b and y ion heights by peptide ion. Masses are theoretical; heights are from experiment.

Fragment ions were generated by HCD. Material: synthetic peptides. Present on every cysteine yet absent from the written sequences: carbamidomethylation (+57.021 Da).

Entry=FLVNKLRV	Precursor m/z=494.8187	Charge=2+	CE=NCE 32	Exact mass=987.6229
118.09 ... 7 y1
261.16 ... 46 b2
274.19 ... 6 y2
315.21 ... 10 y5 2+
360.23 ... 2 b3
364.74 ... 20 y6 2+
387.27 ... 11 y3
421.28 ... 21 y7 2+
436.28 ... 3 b7 2+
515.37 ... 14 y4
629.41 ... 75 y5
728.48 ... 100 y6
841.56 ... 12 y7
//

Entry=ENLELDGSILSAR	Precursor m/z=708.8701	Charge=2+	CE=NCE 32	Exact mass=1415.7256
175.12 ... 23 y1
244.09 ... 57 b2
246.16 ... 6 y2
333.19 ... 23 y3
357.18 ... 22 b3
446.27 ... 19 y4
486.22 ... 8 b4
559.36 ... 10 y5
599.30 ... 2 b5
646.39 ... 11 y6
703.41 ... 82 y7
818.44 ... 99 y8
931.52 ... 100 y9
971.47 ... 1 b9
1060.56 ... 63 y10
1173.65 ... 20 y11
//

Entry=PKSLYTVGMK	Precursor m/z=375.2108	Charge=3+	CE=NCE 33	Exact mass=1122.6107
147.11 ... 76 y1
157.10 ... 4 b3 2+
217.63 ... 3 y4 2+
226.15 ... 16 b2
278.15 ... 24 y2
313.19 ... 13 b3
335.17 ... 100 y3
395.23 ... 2 b7 2+
426.27 ... 5 b4
434.24 ... 46 y4
535.29 ... 31 y5
589.33 ... 3 b5
690.38 ... 5 b6
698.35 ... 2 y6
811.44 ... 1 y7
//

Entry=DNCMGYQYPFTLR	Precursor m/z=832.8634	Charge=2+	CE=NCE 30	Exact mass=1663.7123
175.12 ... 13 y1
230.08 ... 18 b2
288.20 ... 8 y2
389.25 ... 8 y3
390.11 ... 45 b3
536.32 ... 5 y4
578.17 ... 4 b5
633.37 ... 83 y5
741.23 ... 3 b6
796.44 ... 60 y6
924.49 ... 55 y7
1087.56 ... 30 y8
1144.58 ... 100 y9
1275.62 ... 35 y10
1435.65 ... 5 y11
//

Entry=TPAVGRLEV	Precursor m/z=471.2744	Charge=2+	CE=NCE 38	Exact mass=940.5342
118.09 ... 3 y1
199.11 ... 22 b2
270.14 ... 14 b3
348.21 ... 2 b7 2+
360.21 ... 1 y3
420.75 ... 13 y8 2+
516.31 ... 2 y4
573.34 ... 56 y5
672.40 ... 65 y6
695.42 ... 1 b7
743.44 ... 100 y7
840.49 ... 11 y8
//

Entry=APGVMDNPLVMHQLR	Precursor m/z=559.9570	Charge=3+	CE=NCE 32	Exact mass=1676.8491
169.10 ... 19 b2
175.12 ... 13 y1
226.12 ... 18 b3
277.16 ... 14 y4 2+
288.20 ... 9 y2
325.19 ... 13 b4
342.68 ... 10 y5 2+
392.22 ... 7 y6 2+
416.26 ... 22 y3
448.76 ... 3 y7 2+
456.23 ... 3 b5
497.29 ... 48 y8 2+
553.32 ... 58 y4
554.31 ... 34 y9 2+
571.25 ... 6 b6
611.82 ... 21 y10 2+
677.34 ... 50 y11 2+
684.36 ... 100 y5
685.30 ... 35 b7
726.88 ... 12 y12 2+
755.39 ... 45 y13 2+
783.43 ... 88 y6
803.91 ... 8 y14 2+
895.43 ... 6 b9
896.51 ... 13 y7
993.57 ... 39 y8
1107.61 ... 7 y9
1222.64 ... 7 y10
1353.68 ... 2 y11
//

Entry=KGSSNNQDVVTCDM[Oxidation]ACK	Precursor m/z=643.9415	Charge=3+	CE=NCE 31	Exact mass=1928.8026
147.11 ... 9 y1
294.64 ... 5 b6 2+
307.14 ... 10 y2
358.67 ... 8 b7 2+
378.18 ... 8 y3
400.64 ... 6 y6 2+
416.18 ... 45 b8 2+
451.16 ... 21 y7 2+
465.72 ... 15 b9 2+
474.23 ... 5 b5
500.70 ... 6 y8 2+
525.22 ... 11 y4
565.78 ... 3 b11 2+
588.27 ... 13 b6
640.24 ... 20 y5
716.33 ... 11 b7
800.27 ... 36 y6
831.36 ... 75 b8
901.32 ... 100 y7
930.43 ... 44 b9
1000.39 ... 64 y8
1029.50 ... 9 b10
1099.46 ... 9 y9
1214.48 ... 4 y10
//

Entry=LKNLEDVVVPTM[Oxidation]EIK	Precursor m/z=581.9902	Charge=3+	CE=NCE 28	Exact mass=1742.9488
147.11 ... 3 y1
260.20 ... 2 y2
356.23 ... 2 b3
367.69 ... 35 y6 2+
389.24 ... 1 y3
406.73 ... 5 b7 2+
417.23 ... 9 y7 2+
456.26 ... 5 b8 2+
469.31 ... 1 b4
536.27 ... 2 y4
573.81 ... 1 y10 2+
598.36 ... 2 b5
637.32 ... 4 y5
638.33 ... 2 y11 2+
713.38 ... 12 b6
734.38 ... 100 y6
812.45 ... 54 b7
833.44 ... 20 y7
911.52 ... 52 b8
932.51 ... 4 y8
1010.59 ... 6 b9
//